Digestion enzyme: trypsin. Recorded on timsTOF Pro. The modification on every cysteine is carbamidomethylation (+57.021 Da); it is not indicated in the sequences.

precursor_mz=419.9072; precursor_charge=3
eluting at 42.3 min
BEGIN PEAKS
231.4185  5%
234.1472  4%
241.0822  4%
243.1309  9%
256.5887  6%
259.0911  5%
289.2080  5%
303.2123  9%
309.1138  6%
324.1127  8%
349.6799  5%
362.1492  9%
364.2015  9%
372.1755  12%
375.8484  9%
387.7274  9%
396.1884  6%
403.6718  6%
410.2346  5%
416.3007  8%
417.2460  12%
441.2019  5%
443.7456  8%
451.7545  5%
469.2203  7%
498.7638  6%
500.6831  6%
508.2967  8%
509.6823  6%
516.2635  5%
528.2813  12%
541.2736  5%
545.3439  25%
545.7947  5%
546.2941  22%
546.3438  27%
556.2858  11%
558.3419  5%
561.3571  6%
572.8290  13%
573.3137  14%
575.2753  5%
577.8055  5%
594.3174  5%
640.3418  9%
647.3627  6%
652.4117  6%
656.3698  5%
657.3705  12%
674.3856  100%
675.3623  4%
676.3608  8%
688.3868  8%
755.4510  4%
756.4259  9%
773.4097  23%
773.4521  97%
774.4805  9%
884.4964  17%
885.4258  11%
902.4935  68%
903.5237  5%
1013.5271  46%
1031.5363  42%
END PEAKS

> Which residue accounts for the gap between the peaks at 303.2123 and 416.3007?
The gap comes to 113.0884. The residue that fits is leucine or isoleucine (L/I), residue mass 113.0841.

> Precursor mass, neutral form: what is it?
Neutral mass: 1256.700 Da; formula: (m/z − 1.00728) × 3.

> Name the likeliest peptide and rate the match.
{"LLEEVEELRK": "99%"}

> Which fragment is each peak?
internal-EE-H2O = 241.0822, internal-EE = 259.0911, y2+ = 303.2123, internal-LEE = 372.1755, y3+ = 416.3007, y7++ = 451.7545, y8++ = 516.2635, internal-EELR = 528.2813, y4+ = 545.3439, y5-H2O+ = 656.3698, y5+ = 674.3856, y6-H2O+ = 755.4510, y6-NH3+ = 756.4259, y6+ = 773.4521, y7-H2O+ = 884.4964, y7+ = 902.4935, y8-H2O+ = 1013.5271, y8+ = 1031.5363

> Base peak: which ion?
m/z: 674.3856 | Ion: y5+ | Description: the last 5 residues (EELRK), charge 1+

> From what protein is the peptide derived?
Uncharacterized protein (EDS130_LOCUS14839, A0A814GR30, Adineta ricciae), residues 174 to 183 (not unique: other genes encoding it, 14).